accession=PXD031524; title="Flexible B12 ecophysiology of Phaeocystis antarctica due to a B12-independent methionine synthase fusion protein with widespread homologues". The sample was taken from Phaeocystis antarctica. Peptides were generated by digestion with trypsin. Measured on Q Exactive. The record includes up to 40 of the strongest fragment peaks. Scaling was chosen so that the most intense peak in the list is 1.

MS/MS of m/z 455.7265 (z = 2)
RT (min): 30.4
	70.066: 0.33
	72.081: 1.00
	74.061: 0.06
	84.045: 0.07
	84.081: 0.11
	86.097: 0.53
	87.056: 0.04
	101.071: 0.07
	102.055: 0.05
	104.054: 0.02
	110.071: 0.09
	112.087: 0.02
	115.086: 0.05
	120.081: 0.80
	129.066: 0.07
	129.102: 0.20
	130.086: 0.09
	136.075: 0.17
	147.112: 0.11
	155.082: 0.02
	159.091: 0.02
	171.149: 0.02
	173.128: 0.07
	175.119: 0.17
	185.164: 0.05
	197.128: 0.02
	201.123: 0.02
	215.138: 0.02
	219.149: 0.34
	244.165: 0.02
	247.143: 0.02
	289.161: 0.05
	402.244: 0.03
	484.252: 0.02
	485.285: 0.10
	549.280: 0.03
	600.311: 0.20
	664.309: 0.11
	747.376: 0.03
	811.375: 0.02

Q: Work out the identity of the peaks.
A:
y1 +R	175.119
y2 +N	289.161
y3 +I	402.244
y4 +M[Oxidation]	549.280
y5 +D	664.309
y6 +F	811.375
b2 +VF	247.143
y4-CH4SO	485.285
y5-CH4SO	600.311
y6-CH4SO	747.376
a2	219.149
V immonium	72.081
L/I immonium	86.097
N immonium	87.056
M immonium	104.054
R-NH3 immonium	112.087
F immonium	120.081

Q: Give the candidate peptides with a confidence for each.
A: VFDM[Oxidation]INR
Confidence in the match: almost certain